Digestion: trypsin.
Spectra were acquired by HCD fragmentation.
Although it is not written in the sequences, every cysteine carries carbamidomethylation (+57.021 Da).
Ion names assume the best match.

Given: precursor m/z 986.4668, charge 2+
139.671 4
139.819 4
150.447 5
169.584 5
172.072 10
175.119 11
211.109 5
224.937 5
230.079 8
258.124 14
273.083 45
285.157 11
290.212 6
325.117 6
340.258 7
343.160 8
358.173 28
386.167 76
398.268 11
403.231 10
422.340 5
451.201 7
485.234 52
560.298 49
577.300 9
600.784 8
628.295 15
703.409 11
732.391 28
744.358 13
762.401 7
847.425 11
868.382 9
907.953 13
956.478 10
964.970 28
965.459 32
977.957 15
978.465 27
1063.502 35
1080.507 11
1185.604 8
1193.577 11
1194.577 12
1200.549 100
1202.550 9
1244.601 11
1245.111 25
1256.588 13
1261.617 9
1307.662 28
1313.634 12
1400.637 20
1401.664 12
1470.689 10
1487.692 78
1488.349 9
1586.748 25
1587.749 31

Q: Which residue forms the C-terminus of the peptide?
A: Residue: arginine (R).

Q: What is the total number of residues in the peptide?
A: 17 amino acid residues.

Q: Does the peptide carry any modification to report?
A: Yes, the peptide carries carbamylation on the N-terminus.

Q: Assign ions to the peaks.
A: 175.12 = y1, 273.08 = b2, 358.17 = a3, 386.17 = b3, 403.23 = y3, 485.23 = b4, 600.78 = y10^2, 732.39 = y6, 744.36 = y13^2, 847.43 = y7, 977.96 = p-NH3^2, 978.47 = p-NH3^2 iso1, 1063.50 = y9, 1200.55 = y10, 1313.63 = y11, 1400.64 = y12, 1470.69 = y13-NH3, 1487.69 = y13, 1586.75 = y14, 1587.75 = y14 iso1

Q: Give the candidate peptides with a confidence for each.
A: (carb)-DNLVSSIHTDDSLEVER
Conf.: 99%
Not ruled out: none

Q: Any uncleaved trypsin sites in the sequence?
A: Missed sites: 0.